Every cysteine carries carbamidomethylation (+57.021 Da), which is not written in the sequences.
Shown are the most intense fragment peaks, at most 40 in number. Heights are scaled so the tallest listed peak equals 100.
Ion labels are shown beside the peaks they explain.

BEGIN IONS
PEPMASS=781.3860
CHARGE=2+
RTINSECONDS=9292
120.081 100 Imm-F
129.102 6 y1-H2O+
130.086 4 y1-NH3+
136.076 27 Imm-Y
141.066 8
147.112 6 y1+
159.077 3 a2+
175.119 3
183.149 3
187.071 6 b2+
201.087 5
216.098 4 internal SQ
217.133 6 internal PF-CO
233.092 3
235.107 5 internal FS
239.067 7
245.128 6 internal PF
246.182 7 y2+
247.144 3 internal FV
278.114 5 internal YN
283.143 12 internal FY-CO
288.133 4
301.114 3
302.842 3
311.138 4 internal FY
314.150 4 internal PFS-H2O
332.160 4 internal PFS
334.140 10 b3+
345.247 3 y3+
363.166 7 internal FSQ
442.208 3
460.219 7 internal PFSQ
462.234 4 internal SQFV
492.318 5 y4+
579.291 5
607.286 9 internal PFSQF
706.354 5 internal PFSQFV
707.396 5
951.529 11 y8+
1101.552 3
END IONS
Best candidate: ADFYNPFSQFVVK (99%)
PTMs: none; Chemical formula: C76H104N16O20; Error: -2.5 ppm; Share of listed intensity explained: 84%; Protein: Membrane protein (PMI0334, B4EUR6); Position in protein: 30-42; Organism: Proteus mirabilis; Residues the ladder does not order: A1-D2, Y4-N5, P6-Q9

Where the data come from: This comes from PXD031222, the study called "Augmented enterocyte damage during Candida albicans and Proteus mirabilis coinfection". The study covers Candida albicans and Proteus mirabilis HI4320. Experimental condition: strain: HI4320; medium: KBM cell culture medium; treatment: none (unconditioned medium); time: 5 h. The digestion used trypsin. Source instrument: Q Exactive HF.